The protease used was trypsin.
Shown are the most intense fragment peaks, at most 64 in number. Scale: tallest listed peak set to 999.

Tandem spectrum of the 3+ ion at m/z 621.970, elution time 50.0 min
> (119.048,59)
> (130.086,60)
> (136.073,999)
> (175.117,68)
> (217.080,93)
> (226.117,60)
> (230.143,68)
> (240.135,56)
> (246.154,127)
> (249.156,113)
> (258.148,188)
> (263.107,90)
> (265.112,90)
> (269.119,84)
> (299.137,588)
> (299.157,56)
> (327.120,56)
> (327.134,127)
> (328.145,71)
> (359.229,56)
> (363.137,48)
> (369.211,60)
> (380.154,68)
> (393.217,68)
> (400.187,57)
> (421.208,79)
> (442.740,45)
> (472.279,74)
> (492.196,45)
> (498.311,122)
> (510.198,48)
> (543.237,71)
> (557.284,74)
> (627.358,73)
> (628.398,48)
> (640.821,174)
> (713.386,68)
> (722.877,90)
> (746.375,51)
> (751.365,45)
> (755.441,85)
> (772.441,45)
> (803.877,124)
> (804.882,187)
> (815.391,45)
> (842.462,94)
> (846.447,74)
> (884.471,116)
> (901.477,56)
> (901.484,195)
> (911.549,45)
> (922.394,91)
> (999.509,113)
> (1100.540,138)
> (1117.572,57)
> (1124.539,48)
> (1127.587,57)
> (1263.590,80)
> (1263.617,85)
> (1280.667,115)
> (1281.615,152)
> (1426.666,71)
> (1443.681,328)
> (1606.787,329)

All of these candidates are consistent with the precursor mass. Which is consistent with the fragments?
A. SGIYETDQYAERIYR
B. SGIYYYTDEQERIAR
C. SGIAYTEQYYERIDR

B = SGIYYYTDEQERIAR.

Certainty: very high, 99%
Fragment ions:
175.117 → y1
246.154 → y2
772.441 → y6
901.484 → y7
1117.572 → y9
640.821 → y10^2
1443.681 → y11
803.877 → y12^2
258.148 → b3
421.208 → b4
498.311 → y4-NH3
627.358 → y5-NH3
884.471 → y7-NH3
442.740 → y7-NH3^2
1100.540 → y9-NH3
1263.590 → y10-NH3
1426.666 → y11-NH3
240.135 → b3-H2O
217.080 → int. TD
299.137 → int. YY-CO
327.134 → int. YY
136.073 → Imm-Y